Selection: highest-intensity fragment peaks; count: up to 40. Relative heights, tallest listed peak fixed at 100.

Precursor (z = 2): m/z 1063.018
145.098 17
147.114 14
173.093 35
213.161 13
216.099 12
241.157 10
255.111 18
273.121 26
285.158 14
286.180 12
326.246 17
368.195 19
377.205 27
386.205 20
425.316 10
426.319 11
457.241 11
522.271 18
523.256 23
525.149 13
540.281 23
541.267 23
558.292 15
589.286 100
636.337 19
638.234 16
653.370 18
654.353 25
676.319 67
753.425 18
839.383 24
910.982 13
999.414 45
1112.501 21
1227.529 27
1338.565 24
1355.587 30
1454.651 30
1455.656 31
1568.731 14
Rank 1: TAIGNTLVQDIC(+57.02)YSPDTQ(+0.98)K (prob. 99%)
Molecular formula: C90H145N23O34S | Calculated monoisotopic mass: 2124.0045 Da | Intensity explained: 80% | Backbone bonds with an ion: 14 of 18 | Protein match: Phenazine biosynthesis-like domain-containing protein (PBLD, P30039) | Organism: Homo sapiens | Measured neutral mass: 2124.021 Da | Order taken from the database: T1-A2, G4-N5, P15-D16, T17-Q18
Fragment assignments:
y1: 147.114
y3: 377.205
y5: 589.286
y6: 676.319
y7: 839.383
y8: 999.414
y9: 1112.501
y10: 1227.529
y11: 1355.587
y12: 1454.651
b2: 173.093
b3: 286.180
b5: 457.241
b6: 558.292
y11-NH3: 1338.565
b6-H2O: 540.281
b6-NH3: 541.267
b7-H2O: 653.370
b7-NH3: 654.353
b8-NH3: 753.425
a2: 145.098
internal-LV: 213.161
internal-NT: 216.099
internal-GNT-H2O: 255.111
internal-GNT: 273.121
internal-IGN: 285.158
internal-IGNT: 386.205
y12 M+1: 1455.656

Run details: The sample under study is from Homo sapiens. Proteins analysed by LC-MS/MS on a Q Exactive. Sample conditions: method: Q Exactive, LC-MS/MS. Enzyme used for proteolysis: trypsin. Fragmentation method: HCD.